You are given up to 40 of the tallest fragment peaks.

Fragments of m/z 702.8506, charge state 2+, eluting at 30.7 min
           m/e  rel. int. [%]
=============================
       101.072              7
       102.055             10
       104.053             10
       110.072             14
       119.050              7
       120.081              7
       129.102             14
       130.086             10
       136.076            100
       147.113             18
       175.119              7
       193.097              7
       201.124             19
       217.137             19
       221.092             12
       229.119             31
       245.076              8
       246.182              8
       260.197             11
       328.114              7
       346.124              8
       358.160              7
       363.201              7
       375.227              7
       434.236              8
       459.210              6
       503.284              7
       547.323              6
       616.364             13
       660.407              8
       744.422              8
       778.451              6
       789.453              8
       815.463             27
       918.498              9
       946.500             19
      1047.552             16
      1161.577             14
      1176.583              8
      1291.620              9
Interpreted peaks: 101.072 = Q immonium, 102.055 = E immonium, 104.053 = M immonium, 129.102 = y1-H2O, 130.086 = y1-NH3, 147.113 = y1, 201.124 = a2, 229.119 = b2, 245.076 = internal-DE, 260.197 = y2, 328.114 = internal-DET-H2O, 346.124 = internal-DET, 358.160 = b3, 375.227 = y3, 459.210 = b4, 503.284 = y4, 616.364 = y5, 744.422 = y6, 815.463 = y7, 946.500 = y8, 1047.552 = y9, 1176.583 = y10, 1291.620 = y11
Sequence: IDETMAQLQDLK - 0.90
Chemical formula: C59H101N15O22S
Monoisotopic mass: 1403.6966 Da
Error: -7.1 ppm
Intensity explained: 53%
Source protein: Structural maintenance of chromosomes protein 1A (SMC1A, Q14683)
Location: 863-874
Species: Homo sapiens
Observed mass: 1403.687 Da
Order taken from the database: none

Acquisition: Sample species: Homo sapiens. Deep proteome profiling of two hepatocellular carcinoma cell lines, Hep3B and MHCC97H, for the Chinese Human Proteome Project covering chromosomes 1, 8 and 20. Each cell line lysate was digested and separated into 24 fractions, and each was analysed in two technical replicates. Experimental condition: run type: fraction series; strain: Hep3B; material: cells; health: hepatocellular carcinoma; method: Q Exactive, data-dependent LC-MS/MS; fraction: fraction 2. MS2 fragmentation method: HCD.